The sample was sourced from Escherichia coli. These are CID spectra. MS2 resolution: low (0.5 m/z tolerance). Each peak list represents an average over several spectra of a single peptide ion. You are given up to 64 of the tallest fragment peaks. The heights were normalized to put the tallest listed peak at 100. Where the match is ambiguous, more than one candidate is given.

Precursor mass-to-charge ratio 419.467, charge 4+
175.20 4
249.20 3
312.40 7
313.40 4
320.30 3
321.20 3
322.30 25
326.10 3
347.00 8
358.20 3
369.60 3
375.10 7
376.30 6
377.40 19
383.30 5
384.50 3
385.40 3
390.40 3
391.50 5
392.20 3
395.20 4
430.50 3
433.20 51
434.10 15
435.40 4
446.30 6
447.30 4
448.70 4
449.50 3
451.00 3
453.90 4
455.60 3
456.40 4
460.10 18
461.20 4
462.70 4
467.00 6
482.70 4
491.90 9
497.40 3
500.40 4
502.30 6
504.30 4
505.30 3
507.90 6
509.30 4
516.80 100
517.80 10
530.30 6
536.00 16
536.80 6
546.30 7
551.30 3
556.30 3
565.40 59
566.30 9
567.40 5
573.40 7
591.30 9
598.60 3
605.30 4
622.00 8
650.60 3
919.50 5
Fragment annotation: y1 175.20, y4 433.20, y5 546.30, y6 2+ 322.30, y9 2+ 491.90, b8 919.50, b8 2+ 460.10, b9 2+ 516.80, b10 2+ 565.40, y3-H2O 358.20, y4 isotope 434.10
Top hit: ITHEPDPEIPLGSNR
Reliability: near certain
Calculated monoisotopic mass: 1673.8373 Da | Bond coverage: 6 of 14 | Protein match: Inner membrane protein YagU (yagU, P0AAA1) | Protein positions: 190-204 | Organism: Escherichia coli